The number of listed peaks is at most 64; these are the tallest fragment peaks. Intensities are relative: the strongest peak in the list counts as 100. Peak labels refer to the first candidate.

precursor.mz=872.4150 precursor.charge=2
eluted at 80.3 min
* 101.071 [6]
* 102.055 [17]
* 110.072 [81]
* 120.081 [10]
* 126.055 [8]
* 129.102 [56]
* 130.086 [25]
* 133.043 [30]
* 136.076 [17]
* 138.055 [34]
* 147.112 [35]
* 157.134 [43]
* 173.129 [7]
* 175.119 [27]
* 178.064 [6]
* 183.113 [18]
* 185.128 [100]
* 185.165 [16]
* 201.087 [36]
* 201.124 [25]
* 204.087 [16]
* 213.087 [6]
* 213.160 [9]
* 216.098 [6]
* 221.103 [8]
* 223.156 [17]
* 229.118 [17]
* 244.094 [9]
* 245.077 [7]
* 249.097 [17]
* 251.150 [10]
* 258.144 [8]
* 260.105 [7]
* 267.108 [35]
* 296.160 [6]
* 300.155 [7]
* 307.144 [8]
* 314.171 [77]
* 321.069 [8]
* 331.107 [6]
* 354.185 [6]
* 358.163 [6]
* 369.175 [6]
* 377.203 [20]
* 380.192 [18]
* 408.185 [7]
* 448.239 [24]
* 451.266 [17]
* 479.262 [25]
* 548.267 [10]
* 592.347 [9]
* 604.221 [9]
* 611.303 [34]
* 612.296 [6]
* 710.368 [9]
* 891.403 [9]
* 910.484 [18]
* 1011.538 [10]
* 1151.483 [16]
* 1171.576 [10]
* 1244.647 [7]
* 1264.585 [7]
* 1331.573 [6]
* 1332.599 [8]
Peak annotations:
147.112: y1
377.203: y3
448.239: y4
611.303: y5
710.368: y6
910.484: y8
1011.538: y9
1171.576: y10
185.128: b2
314.171: b3
129.102: y1-H2O
130.086: y1-NH3
258.144: y2-H2O
296.160: b3-H2O
157.134: a2
300.155: internal AEV
102.055: Imm-E
133.043: Imm-C(cam)
136.076: Imm-Y
Peptide matches: {"IAEVC(+57.02)C(+57.02)TSIVYATEK": "probable, 85%", "LAEVC(+57.02)C(+57.02)TSIVYATEK": "outside chance, 15%"}
I/L variants: identical fragment masses.
Monoisotopic mass: 1742.8219 Da
Explained intensity: 46%
Stretches of unproven order: I1-A2, V4-C5, S8-I9, T13-E14

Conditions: Origin (species): Homo sapiens. Digestion enzyme: trypsin. MS2 fragmentation method: HCD.